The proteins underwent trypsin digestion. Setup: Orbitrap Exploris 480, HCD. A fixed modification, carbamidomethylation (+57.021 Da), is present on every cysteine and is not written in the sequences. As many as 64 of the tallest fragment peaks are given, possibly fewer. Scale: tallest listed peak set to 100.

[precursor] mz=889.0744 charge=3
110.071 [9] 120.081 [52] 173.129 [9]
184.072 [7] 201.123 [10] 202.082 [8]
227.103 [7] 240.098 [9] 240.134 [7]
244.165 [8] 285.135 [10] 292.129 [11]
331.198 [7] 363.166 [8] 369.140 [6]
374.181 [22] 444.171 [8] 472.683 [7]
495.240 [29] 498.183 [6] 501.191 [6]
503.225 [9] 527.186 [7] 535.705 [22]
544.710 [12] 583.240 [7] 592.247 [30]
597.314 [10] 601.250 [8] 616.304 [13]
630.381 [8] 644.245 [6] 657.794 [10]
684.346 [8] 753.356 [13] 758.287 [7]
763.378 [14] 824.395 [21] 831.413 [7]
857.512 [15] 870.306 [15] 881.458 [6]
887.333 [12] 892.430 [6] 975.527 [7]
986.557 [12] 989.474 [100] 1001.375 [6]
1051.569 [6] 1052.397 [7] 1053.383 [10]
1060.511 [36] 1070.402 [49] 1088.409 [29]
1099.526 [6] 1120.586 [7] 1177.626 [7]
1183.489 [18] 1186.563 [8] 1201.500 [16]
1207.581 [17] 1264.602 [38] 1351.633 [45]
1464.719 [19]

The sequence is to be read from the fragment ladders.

A precursor at m/z 889.0744 with charge 3+ means a neutral mass of 2664.201 Da.

y ions in order from the C-terminus, measured from water plus a proton (19.018):
y(n) 374.181: +355.163 = a stretch that the mass alone does not identify
y(n) 503.225: +129.044 = E
y(n) 616.304: +113.079 = L/I
y(n) 763.378: +147.074 = F
y(n) 892.430: +129.052 = E
y(n) 989.474: +97.044 = P
y(n) 1060.511: +71.037 = A
y(n) 1207.581: +147.070 = F
y(n) 1264.602: +57.021 = G
y(n) 1351.633: +87.031 = S
y(n) 1464.719: +113.086 = L/I
MH+ minus the last y ion: 1200.49 = a stretch that the mass alone does not identify

We read the b series from the N-terminus, starting from a proton (1.007):
b(n) 644.245: +643.238 = a stretch that the mass alone does not identify
b(n) 758.287: +114.042 = N
b(n) 887.333: +129.046 = E
b(n) 1001.375: +114.042 = a gap consistent with N, or G + G
b(n) 1088.409: +87.034 = S
b(n) 1201.500: +113.091 = L/I

Reading, N- to C-terminus: [gap 643.238]NE[gap 114.042]SLLSGFAPEFLE[gap 355.163] (unresolved stretches are given as masses). I and L are not distinguished.

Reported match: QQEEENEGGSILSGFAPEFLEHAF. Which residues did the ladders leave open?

- QQEEE: calculated 643.245, observed 643.238
- GG: calculated 114.043, observed 114.042
- HAF: calculated 355.164, observed 355.163
Peptide mass: 2664.198 Da (calculated).

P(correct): 0.99
Peak annotations:
m/z 110.071: immonium H
m/z 120.081: immonium F
m/z 173.129: int SI-28
m/z 184.072: int GGS-18
m/z 201.123: int SI
m/z 202.082: int GGS
m/z 227.103: int PE
m/z 240.098: b2-17
m/z 292.129: int SGF
m/z 363.166: int SGFA
m/z 369.140: b3-17
m/z 374.181: y3
m/z 495.240: y8^2
m/z 498.183: b4-17
m/z 503.225: y4
m/z 616.304: y5
m/z 644.245: b5
m/z 753.356: int PEFLEH
m/z 758.287: b6
m/z 763.378: y6
m/z 870.306: b7-17
m/z 887.333: b7
m/z 892.430: y7
m/z 989.474: y8
m/z 1001.375: b9
m/z 1060.511: y9
m/z 1070.402: b10-18
m/z 1088.409: b10
m/z 1183.489: b11-18
m/z 1201.500: b11
m/z 1207.581: y10
m/z 1264.602: y11
m/z 1351.633: y12
m/z 1464.719: y13